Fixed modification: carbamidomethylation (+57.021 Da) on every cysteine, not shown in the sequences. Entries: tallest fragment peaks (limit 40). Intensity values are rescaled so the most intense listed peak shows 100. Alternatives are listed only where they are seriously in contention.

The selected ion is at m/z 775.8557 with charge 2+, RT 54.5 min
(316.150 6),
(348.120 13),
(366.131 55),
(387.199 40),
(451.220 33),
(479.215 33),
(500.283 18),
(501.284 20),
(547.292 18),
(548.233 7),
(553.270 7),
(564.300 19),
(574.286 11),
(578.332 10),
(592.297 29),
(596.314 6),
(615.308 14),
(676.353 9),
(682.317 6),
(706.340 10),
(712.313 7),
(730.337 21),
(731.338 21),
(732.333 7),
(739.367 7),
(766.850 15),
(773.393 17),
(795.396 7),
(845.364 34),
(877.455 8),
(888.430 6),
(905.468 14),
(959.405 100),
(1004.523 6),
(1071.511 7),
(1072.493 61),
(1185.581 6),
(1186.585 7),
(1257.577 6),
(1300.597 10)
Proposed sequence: YSDLLNDDDLPDR (confidence 0.65) or YSDILNDDDLPDR (confidence 0.30)
The sequence fits with Ile and with Leu.
Neutral mass: 1549.697 Da
Annotated peaks (best match): 316.150: int(SDL); 348.120: b3-H2O; 366.131: b3; 387.199: y3; 451.220: a4; 479.215: b4; 500.283: y4; 564.300: a5; 574.286: b5-H2O; 592.297: b5; 615.308: y5; 706.340: b6; 730.337: y6; 766.850: prec-H2O^2+; 845.364: y7; 959.405: y8; 1072.493: y9; 1185.581: y10; 1186.585: y10 isotope; 1300.597: y11

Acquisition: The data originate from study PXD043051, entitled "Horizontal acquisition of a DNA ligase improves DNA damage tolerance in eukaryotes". The sample was prepared from Adineta vaga. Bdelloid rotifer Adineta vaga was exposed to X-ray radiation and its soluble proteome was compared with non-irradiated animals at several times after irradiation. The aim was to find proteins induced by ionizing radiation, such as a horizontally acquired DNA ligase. Conditions of this sample: material: whole animal soluble protein extract. The peptides result from digestion with trypsin. MS/MS acquired on timsTOF Pro.